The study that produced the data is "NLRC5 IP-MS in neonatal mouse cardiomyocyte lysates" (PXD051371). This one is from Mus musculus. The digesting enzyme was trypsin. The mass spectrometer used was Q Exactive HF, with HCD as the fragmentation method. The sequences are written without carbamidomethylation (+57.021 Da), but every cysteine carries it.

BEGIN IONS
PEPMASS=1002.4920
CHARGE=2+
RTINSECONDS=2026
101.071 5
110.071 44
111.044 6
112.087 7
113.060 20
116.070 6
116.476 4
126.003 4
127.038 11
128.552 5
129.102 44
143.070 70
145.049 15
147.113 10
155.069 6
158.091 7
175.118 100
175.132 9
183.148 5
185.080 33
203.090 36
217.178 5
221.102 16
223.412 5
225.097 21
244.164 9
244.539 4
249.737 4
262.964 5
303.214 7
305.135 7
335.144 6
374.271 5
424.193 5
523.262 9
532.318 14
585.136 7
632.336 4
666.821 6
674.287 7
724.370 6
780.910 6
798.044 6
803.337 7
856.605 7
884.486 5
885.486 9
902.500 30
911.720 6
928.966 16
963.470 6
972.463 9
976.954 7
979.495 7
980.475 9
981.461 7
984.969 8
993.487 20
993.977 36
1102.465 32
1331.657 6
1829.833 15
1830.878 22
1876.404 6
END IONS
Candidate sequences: {"HSQAVEELADQLEQTKR with a sodium ion in place of a proton (+21.982 Da); the site is not settled": "90%"}
Source protein: Myosin-9 (Myh9, Q8VDD5) | Protein's organism: Mus musculus | Measured neutral mass: 2002.969 Da
Explained peaks: immonium Q (101.071), immonium H (110.071), immonium R-NH3 (112.087), y1-NH3 (158.091), y1 (175.118), b2 (225.097), y2 (303.214), b3-H2O (335.144), b4 (424.193), b5 (523.262), y4 (532.318), b6 (674.287), b7 (803.337), y7-H2O (884.486), y7-NH3 (885.486), y7 (902.500), parent-H2O++ (993.487), parent-NH3++ (993.977), b10 (1102.465), b16 (1829.833)